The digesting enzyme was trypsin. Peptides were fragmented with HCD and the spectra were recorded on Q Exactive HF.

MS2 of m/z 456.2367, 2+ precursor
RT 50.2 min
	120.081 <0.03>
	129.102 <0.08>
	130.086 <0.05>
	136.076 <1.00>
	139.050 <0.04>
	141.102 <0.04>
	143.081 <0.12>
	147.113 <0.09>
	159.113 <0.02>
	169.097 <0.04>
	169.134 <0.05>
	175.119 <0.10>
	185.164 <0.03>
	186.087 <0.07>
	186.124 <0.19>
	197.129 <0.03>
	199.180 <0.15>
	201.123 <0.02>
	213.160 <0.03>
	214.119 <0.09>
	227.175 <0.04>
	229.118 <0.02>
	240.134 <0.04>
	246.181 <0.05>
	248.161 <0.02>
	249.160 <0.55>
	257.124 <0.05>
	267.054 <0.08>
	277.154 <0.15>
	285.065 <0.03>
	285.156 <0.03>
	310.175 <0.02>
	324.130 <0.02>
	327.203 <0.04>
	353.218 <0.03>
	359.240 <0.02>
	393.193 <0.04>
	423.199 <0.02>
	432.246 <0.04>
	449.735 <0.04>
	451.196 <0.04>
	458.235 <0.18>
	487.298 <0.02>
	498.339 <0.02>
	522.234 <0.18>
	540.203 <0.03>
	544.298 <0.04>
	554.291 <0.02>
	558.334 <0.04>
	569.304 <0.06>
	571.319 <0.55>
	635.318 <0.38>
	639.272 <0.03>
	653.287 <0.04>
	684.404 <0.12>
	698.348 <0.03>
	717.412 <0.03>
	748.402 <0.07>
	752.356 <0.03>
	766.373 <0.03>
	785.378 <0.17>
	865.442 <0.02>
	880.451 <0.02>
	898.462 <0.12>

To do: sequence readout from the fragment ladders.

The precursor, m/z 456.2367 with charge state 2+, has neutral mass 910.459 Da.

With water plus a proton (19.018) as the starting point, the y ladder from the C-terminus reads:
y1 175.119: +156.101 = R
y3 451.196: +276.077 = a gap, perhaps E + M(+15.99)
y4 522.234: +71.038 = A
y5 635.318: +113.084 = L/I
y6 748.402: +113.084 = L/I
Intact peptide (MH+) less the final y ion: 163.06 = Y

These singly charged ions give only part of the sequence: YLLA[276.077]R. Read L as L or I.

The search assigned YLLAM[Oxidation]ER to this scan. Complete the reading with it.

Gap 276.077 -> M[Oxidation]E (276.078)
The whole peptide comes to 910.458 Da, against 910.459 measured.

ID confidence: high, 99%
Fragment annotation: imm Y (136.076), y1 (175.119), int(LL-CO) (199.180), int(LL) (227.175), a2 (249.160), b2 (277.154), y3 (451.196), y4-CH4SO (458.235), y4 (522.234), y5-CH4SO (571.319), y5 (635.318), y6-CH4SO (684.404), y6 (748.402)